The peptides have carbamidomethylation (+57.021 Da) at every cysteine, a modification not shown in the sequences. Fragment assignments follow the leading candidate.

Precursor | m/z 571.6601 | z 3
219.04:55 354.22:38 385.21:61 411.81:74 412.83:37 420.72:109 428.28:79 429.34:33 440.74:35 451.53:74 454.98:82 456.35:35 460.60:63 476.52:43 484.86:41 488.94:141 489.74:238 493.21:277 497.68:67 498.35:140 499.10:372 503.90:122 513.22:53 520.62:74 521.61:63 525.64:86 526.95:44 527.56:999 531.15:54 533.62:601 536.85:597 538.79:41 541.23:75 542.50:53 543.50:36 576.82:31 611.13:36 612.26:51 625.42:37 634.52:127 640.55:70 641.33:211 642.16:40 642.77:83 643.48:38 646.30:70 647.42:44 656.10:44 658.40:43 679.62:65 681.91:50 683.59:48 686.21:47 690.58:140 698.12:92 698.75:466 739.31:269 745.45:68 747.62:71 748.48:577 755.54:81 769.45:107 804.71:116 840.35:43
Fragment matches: y2+ (219.04); b8++ (420.72); b4+ (456.35); b14+++ (499.10); b5+ (513.22); y15+++ (533.62); y10++ or b15+++ (536.85); b12++ (634.52); b6+ (641.33); b6+ isotope (642.16); y6+ (646.30); b13++ (698.75); y7+ (745.45); b7+ (769.45); b15++ (804.71); b8+ (840.35)
Candidate sequences:
1) DLRAGQKAQVAEKVIS 0.99
Modified residues: none
Molecular formula: C73H129N23O24
Theoretical neutral mass: 1711.9581 Da
Error: +0.2 ppm
Intensity explained: 38%
Bond coverage: 12 of 15
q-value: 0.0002
Precursor neutral mass: 1711.958 Da

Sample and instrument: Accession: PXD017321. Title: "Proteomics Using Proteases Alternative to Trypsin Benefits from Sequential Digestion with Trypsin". The sample under study is from Schizosaccharomyces pombe OY26. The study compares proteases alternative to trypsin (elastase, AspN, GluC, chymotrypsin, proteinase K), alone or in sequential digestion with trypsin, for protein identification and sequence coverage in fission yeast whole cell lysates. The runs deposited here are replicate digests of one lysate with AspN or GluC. Recorded for this sample: strain: oy26; material: whole cell lysate; extract: in-gel digest with AspN. Digested with Asp-N. Mass spectrometer LTQ Orbitrap Elite, fragmentation CID. Expect fragment mass errors of up to 0.5 m/z.